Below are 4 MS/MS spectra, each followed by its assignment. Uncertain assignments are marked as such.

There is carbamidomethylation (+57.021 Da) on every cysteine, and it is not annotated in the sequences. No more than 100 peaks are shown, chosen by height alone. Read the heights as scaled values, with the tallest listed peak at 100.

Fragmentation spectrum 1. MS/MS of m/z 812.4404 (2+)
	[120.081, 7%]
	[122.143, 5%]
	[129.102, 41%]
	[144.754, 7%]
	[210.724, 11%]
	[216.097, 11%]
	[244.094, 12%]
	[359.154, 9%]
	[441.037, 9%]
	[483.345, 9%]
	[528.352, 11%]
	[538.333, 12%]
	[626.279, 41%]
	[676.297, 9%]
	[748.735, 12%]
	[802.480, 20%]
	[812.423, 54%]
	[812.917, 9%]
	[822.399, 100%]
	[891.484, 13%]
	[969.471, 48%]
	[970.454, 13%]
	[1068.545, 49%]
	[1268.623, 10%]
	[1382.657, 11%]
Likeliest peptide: KLNTVVFPVSYNDK [0.90]
Bonds covered: 4 of 13
Neutral mass: 1622.866 Da
Stretches of unproven order: K1-V5, P8-V9, S10-K14
Peak identities: 626.279 (y5) | 822.399 (y7) | 969.471 (y8) | 1068.545 (y9) | 802.480 (b7) | 129.102 (y1-H2O) | 359.154 (y3-NH3) | 538.333 (b5-H2O) | 216.097 (int NT) | 676.297 (int PVSYND) | 120.081 (imm. F)

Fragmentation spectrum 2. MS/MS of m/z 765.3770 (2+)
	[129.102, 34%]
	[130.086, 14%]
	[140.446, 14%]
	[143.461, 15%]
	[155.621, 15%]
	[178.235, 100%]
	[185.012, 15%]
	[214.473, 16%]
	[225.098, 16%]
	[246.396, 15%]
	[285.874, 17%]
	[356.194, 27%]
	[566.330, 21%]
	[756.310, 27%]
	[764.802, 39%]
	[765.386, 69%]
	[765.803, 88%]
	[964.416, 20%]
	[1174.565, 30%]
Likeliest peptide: KVDFDETEPLHSI [0.60]
Neutral mass: 1528.739 Da
Peak identities: 356.194 (y3) | 566.330 (y5) | 964.416 (b8) | 1174.565 (b10)

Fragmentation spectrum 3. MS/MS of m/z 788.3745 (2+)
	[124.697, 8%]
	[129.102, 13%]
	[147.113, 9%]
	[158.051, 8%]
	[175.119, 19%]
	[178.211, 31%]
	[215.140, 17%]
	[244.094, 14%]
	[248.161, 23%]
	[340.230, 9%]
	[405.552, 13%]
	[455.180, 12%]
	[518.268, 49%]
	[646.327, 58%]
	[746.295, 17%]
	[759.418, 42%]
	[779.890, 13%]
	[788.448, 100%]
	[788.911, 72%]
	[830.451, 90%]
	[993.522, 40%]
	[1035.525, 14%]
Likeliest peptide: [Gln->pyro-Glu]-QEVDQYALQSQQR [0.99]
Bonds covered: 7 of 12
Neutral mass: 1574.734 Da
Stretches of unproven order: Q1-D4, S10-Q12
Peak identities: 175.119 (y1) | 518.268 (y4) | 646.327 (y5) | 759.418 (y6) | 830.451 (y7) | 993.522 (y8) | 455.180 (b4) | 746.295 (b6) | 244.094 (int DQ)

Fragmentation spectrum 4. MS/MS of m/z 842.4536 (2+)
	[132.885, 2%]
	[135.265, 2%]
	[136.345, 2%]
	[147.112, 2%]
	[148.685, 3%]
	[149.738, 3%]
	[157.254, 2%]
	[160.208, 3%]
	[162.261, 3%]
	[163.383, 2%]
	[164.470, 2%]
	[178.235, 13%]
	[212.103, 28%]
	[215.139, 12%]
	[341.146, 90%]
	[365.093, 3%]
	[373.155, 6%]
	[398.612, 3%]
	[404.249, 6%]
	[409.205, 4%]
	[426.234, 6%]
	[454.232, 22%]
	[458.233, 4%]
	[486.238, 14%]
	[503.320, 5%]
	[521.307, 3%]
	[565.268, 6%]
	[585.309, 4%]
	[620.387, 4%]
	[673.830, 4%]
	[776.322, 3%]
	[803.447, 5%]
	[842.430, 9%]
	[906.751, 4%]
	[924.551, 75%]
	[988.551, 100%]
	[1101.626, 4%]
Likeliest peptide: ELPNEIPM[Oxidation]QLVVGTK [0.90]
Bonds covered: 6 of 14
Neutral mass: 1682.893 Da
Stretches of unproven order: E1-N4, P7-L10, V12-T14
Peak identities: 147.112 (y1) | 404.249 (y4) | 503.320 (y5) | 988.551 (y9) | 1101.626 (y10) | 454.232 (b4) | 924.551 (y9-CH4SO) | 565.268 (b5-H2O) | 215.139 (a2) | 426.234 (a4) | 341.146 (int PNE) | 373.155 (int PM[Oxidation]Q) | 486.238 (int IPM[Oxidation]Q) | 585.309 (int PM[Oxidation]QLV)

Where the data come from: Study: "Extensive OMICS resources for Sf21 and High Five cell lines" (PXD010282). Organisms in this study: Spodoptera frugiperda and Trichoplusia ni. The peptides come from proteins digested with trypsin. The software merged each recognised isotope cluster into one peak at charge 1.